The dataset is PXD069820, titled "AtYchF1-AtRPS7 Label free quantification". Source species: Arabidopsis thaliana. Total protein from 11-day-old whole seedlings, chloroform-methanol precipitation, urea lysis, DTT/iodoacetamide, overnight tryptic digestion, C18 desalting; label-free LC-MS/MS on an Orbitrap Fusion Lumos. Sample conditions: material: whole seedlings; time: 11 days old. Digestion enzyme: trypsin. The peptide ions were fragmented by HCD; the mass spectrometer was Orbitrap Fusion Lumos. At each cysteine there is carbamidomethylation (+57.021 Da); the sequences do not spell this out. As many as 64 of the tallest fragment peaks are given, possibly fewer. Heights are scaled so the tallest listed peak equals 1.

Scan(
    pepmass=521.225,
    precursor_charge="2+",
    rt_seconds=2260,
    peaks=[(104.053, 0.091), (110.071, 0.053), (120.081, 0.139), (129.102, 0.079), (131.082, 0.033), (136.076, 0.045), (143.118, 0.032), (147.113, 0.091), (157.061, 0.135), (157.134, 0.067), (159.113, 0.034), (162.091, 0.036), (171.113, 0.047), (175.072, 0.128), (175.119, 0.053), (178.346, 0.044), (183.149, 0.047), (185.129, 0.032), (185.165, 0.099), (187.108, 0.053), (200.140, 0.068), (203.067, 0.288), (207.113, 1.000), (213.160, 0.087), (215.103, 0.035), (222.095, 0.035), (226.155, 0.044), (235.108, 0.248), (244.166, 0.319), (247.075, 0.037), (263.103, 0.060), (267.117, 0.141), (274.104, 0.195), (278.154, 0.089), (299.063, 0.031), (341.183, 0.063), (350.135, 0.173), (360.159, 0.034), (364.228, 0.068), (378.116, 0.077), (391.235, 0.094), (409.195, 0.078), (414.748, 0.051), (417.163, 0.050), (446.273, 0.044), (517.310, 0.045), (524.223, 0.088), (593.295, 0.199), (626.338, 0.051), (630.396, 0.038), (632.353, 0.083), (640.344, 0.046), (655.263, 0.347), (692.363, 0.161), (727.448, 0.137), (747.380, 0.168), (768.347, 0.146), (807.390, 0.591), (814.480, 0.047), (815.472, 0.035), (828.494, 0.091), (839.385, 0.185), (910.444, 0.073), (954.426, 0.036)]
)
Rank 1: SDAIMDMMK
Certainty: 99%
Modified residues: none
Molecular formula: C41H72N10O15S3
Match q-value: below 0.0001
From protein: Sterol carrier protein 2 (SCP2, Q9FMN0)
Position in protein: 8-16
Assigned peaks:
y1 147.113
y2 278.154
y3 409.195
y4 524.223
y5 655.263
y6 768.347
y7 839.385
b2 203.067
b3 274.104
y1-18 129.102
a2 175.072
int IMD 360.159
int MDM 378.116
Imm-M 104.053
Likely interfering peptide: SFDVSDFPK [z=2] - b2 235.108, y2 244.166, b3 350.135, y3 391.235, y5 593.295, y6 692.363, y7 807.390